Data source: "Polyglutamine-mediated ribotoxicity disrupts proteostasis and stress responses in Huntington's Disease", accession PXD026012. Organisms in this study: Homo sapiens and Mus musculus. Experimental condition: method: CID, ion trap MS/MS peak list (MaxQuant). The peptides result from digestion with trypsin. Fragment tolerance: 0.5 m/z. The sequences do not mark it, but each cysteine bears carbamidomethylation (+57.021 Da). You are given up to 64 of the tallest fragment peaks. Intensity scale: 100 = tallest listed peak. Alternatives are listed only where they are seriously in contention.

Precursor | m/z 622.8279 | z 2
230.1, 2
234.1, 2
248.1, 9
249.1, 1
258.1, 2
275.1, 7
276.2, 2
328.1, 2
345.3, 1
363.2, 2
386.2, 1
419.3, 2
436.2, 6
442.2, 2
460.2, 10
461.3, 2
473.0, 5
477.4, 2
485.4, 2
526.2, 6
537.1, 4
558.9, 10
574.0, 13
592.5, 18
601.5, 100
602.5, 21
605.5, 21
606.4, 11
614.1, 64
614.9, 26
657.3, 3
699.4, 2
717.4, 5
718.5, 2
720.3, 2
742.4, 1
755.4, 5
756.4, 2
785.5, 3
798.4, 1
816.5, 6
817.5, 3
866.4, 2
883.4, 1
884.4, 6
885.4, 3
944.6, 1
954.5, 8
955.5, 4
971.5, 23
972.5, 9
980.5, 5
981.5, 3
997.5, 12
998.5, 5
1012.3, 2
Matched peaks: nothing assigned
Likeliest peptide: unidentified